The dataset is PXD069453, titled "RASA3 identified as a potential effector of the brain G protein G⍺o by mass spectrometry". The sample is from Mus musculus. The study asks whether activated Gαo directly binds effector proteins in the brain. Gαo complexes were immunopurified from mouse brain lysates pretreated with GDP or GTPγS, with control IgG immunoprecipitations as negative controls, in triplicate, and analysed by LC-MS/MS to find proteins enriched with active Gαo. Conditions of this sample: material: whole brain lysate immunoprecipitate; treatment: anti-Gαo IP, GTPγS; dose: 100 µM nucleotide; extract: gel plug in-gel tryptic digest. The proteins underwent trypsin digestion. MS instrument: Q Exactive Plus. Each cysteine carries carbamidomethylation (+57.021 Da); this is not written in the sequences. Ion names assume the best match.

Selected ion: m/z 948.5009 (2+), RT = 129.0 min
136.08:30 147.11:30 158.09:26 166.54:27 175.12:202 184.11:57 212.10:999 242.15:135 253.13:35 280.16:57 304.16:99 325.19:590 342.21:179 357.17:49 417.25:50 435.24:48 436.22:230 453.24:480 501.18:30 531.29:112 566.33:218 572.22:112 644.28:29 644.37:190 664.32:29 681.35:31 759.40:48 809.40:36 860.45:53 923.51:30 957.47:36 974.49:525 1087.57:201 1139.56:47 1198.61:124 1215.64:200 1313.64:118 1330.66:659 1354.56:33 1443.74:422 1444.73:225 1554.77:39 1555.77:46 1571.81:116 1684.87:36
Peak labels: 175.12 is y1+ +R | 304.16 is y2+ +E | 417.25 is y3+ +L | 531.29 is y4+ +N | 644.37 is y5+ +L | 759.40 is y6+ +D | 860.45 is y7+ +T | 974.49 is y8+ +N | 1087.57 is y9+ +I | 1215.64 is y10+ +Q | 1330.66 is y11+ +D | 1443.74 is y12+ +I | 1571.81 is y13+ +Q | 1684.87 is y14+ +L | 212.10 is b2+ +[+26.0157]-AN | 325.19 is b3+ +L | 453.24 is b4+ +Q | 566.33 is b5+ +I | 681.35 is b6+ +D | 809.40 is b7+ +Q | 158.09 is y1-NH3+ | 957.47 is y8-NH3+ | 1198.61 is y10-NH3+ | 1313.64 is y11-NH3+ | 1554.77 is y13-NH3+ | 435.24 is b4-H2O+ | 436.22 is b4-NH3+ | 184.11 is a2+ | 242.15 is int(LQ) | 357.17 is int(QID) | 1555.77 is y13-NH3+ 13C
Suggested sequence: [+26.0157]-ANLQIDQINTDLNLER, probability 85%
PTMs: an acetaldehyde adduct on the N-terminus; Mass error: +6.5 ppm; Explained intensity: 87%; Bond coverage: 14 of 15; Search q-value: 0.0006; Species: Mus musculus; Neutral mass: 1894.987 Da; Residues the ladder does not order: A1-N2